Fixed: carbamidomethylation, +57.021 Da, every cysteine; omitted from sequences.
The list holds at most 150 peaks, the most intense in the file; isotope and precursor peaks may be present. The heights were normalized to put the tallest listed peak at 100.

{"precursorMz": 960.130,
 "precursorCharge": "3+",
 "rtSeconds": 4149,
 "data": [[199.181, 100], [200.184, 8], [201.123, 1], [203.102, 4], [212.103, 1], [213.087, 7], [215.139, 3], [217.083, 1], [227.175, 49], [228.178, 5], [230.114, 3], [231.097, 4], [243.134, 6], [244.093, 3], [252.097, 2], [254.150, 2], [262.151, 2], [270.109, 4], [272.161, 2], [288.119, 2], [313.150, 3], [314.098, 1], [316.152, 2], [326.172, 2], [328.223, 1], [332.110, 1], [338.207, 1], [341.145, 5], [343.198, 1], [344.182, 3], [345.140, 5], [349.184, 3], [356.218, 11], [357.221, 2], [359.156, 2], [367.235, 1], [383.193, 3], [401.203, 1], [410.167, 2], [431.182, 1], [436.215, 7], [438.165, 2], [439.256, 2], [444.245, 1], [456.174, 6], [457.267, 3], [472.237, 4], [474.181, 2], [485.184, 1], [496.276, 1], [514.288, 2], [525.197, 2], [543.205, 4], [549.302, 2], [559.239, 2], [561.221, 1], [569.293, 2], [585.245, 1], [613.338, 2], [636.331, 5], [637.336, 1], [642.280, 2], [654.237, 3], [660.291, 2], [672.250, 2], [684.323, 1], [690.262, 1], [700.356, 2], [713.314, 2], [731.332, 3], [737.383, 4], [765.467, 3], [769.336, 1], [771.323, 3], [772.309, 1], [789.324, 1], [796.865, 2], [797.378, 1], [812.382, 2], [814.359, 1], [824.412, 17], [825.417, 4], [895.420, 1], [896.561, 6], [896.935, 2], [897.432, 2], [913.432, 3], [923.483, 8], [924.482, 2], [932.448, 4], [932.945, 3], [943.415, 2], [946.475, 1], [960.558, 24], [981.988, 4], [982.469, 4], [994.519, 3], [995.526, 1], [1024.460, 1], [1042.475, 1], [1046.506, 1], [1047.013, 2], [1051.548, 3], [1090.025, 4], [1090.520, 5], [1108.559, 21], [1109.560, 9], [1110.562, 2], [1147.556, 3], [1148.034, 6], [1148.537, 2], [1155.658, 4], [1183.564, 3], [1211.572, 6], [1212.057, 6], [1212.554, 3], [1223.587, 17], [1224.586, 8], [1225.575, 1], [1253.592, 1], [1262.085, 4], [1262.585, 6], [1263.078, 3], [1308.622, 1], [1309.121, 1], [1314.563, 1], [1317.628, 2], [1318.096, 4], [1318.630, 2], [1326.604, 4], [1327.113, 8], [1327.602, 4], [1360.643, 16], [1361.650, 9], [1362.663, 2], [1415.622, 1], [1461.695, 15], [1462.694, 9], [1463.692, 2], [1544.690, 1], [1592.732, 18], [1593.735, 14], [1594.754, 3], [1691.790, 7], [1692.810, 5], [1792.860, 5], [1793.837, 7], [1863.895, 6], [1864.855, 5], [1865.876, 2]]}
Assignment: LIETGADSEVATVMTHDGGAVSTSLSSSR
Conf.: 99%
Modified residues: none | Molecular formula: C117H196N34O48S | Theoretical neutral mass: 2877.3662 Da | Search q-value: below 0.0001
Peak annotations: a2 at 199.181; a2+i at 200.184; internal-TV at 201.123; internal-ET-CO at 203.102; internal-TGA-H2O at 212.103; internal-ET-H2O at 213.087; internal-IE-CO at 215.139; internal-SE at 217.083; b2 at 227.175; b2+i at 228.178; internal-TGA at 230.114; internal-ET at 231.097; internal-IE at 243.134; internal-GAD at 244.093; internal-VAT-H2O at 254.150; y2 at 262.151; internal-ETG-H2O at 270.109; internal-VAT at 272.161; internal-ETG at 288.119; internal-DSE-H2O at 314.098; internal-SEV at 316.152; internal-IET-H2O at 326.172; a3 at 328.223; internal-DSE at 332.110; b3-H2O at 338.207; internal-IET at 344.182; internal-TGAD at 345.140; y3 at 349.184; b3 at 356.218; b3+i at 357.221; internal-ETGA at 359.156; internal-IETG at 401.203; y4 at 436.215; b4-H2O at 439.256; b4 at 457.267; internal-MTHD at 485.184; b5-H2O at 496.276; b5 at 514.288; y5 at 549.302; y6 at 636.331; y6+i at 637.336; b7 at 700.356; y7 at 737.383; y16²⁺ at 796.865; y8 at 824.412; y8+i at 825.417; y18²⁺ at 896.935; y18²⁺+i at 897.432; y9 at 923.483; y9+i at 924.482; y19²⁺ at 932.448; y19²⁺+i at 932.945; y20²⁺ at 981.988; y10 at 994.519; y10+i at 995.526; y21²⁺ at 1046.506; y21²⁺+i at 1047.013; y11 at 1051.548; y22²⁺ at 1090.025; y22²⁺+i at 1090.520; y12 at 1108.559; y12+i at 1109.560; y12+2i at 1110.562; y25²⁺ at 1211.572; y13 at 1223.587; y13+i at 1224.586; y26²⁺ at 1262.085; y26²⁺+i at 1262.585; y26²⁺+2i at 1263.078; y27-NH3²⁺ at 1318.096; y27²⁺ at 1326.604; y27²⁺+i at 1327.113; y14 at 1360.643; y14+i at 1361.650; y14+2i at 1362.663; y15 at 1461.695; y15+i at 1462.694; y15+2i at 1463.692; y16 at 1592.732; y16+i at 1593.735; y17 at 1691.790; y18 at 1792.860; y19 at 1863.895

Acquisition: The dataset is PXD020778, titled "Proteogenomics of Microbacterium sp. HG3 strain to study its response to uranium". The sample analysed here came from Microbacterium sp. Recorded for this sample: strain: HG3. The peptides come from proteins digested with trypsin. For these measurements the instrument was Q Exactive HF.